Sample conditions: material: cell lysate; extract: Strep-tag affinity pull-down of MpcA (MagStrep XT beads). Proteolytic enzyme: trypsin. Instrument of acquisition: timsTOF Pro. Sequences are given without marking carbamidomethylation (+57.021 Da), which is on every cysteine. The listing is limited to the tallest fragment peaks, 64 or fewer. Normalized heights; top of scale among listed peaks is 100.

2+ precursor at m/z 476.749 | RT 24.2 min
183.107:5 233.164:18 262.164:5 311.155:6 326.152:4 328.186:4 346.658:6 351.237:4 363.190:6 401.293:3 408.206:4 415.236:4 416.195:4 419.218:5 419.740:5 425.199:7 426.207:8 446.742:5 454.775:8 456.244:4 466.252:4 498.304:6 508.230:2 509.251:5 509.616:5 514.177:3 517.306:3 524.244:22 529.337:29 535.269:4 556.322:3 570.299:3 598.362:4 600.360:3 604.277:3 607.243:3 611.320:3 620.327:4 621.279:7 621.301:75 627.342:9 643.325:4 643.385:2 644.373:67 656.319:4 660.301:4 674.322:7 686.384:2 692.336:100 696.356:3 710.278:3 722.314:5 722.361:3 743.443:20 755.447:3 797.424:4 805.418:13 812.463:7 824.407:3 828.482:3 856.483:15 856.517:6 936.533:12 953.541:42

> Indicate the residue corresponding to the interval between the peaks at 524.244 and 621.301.
It works out to 97.057, which fits proline (P) (residue mass 97.053).

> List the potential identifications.
FIAPYEGR - 99%

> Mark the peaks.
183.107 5 ?
233.164 18 a2
262.164 5 ?
311.155 6 y5^2
326.152 4 ?
328.186 4 ?
346.658 6 ?
351.237 4 ?
363.190 6 ?
401.293 3 ?
408.206 4 ?
415.236 4 ?
416.195 4 ?
419.218 5 ?
419.740 5 ?
425.199 7 ?
426.207 8 ?
446.742 5 ?
454.775 8 ?
456.244 4 ?
466.252 4 ?
498.304 6 ?
508.230 2 ?
509.251 5 ?
509.616 5 ?
514.177 3 ?
517.306 3 ?
524.244 22 y4
529.337 29 ?
535.269 4 ?
556.322 3 ?
570.299 3 ?
598.362 4 ?
600.360 3 ?
604.277 3 y5-17
607.243 3 ?
611.320 3 ?
620.327 4 ?
621.279 7 ?
621.301 75 y5
627.342 9 ?
643.325 4 ?
643.385 2 ?
644.373 67 ?
656.319 4 ?
660.301 4 ?
674.322 7 y6-18
686.384 2 ?
692.336 100 y6
696.356 3 ?
710.278 3 ?
722.314 5 ?
722.361 3 ?
743.443 20 ?
755.447 3 ?
797.424 4 ?
805.418 13 y7
812.463 7 ?
824.407 3 ?
828.482 3 ?
856.483 15 ?
856.517 6 ?
936.533 12 ?
953.541 42 ?

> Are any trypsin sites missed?
No site was missed.